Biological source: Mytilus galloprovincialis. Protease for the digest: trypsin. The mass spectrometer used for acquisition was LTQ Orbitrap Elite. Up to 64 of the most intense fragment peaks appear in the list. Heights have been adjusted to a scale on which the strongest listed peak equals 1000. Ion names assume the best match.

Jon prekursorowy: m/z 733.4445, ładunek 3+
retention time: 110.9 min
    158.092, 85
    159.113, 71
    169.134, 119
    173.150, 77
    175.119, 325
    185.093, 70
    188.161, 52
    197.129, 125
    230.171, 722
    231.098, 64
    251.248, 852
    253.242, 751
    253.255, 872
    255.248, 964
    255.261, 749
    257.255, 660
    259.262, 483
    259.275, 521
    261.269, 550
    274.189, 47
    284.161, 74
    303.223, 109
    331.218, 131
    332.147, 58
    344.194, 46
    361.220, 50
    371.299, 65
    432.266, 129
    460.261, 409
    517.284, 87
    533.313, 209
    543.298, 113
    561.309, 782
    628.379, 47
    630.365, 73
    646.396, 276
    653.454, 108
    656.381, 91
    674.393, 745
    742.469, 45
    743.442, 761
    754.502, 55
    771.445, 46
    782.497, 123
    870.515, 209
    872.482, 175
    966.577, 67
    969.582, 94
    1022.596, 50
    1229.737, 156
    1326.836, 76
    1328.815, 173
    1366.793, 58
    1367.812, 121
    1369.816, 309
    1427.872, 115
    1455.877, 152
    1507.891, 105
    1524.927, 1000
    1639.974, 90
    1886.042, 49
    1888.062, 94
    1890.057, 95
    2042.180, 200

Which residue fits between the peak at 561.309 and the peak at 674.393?
The interval measures 113.084 and matches leucine or isoleucine (L/I), residue mass 113.084.

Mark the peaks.
158.092 y1-NH3
169.134 int(PV-CO)
175.119 y1
185.093 int(PS)
197.129 int(PV)
230.171 cleaved tag
231.098 int(ET)
274.189 y2
284.161 int(PSV)
303.223 a1
331.218 b1
344.194 y3-NH3
361.220 y3
432.266 a2
460.261 b2
533.313 a3
543.298 b3-H2O
561.309 b3
628.379 y6-H2O
646.396 y6
653.454 int(PVVK[+229.1629])
656.381 b4-H2O
674.393 b4
743.442 y7
771.445 b5
782.497 int(PVVK[+229.1629]E)
870.515 b6
872.482 y8
969.582 b7
1229.737 y9
1326.836 b8
1328.815 y10
1427.872 y11
1455.877 b9
1507.891 y12-NH3
1524.927 y12
1639.974 b11

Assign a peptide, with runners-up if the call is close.
[+229.1629]-TETIPVVK[+229.1629]EPSVVSVR (99%)

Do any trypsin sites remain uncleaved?
Missed after K8; count 1.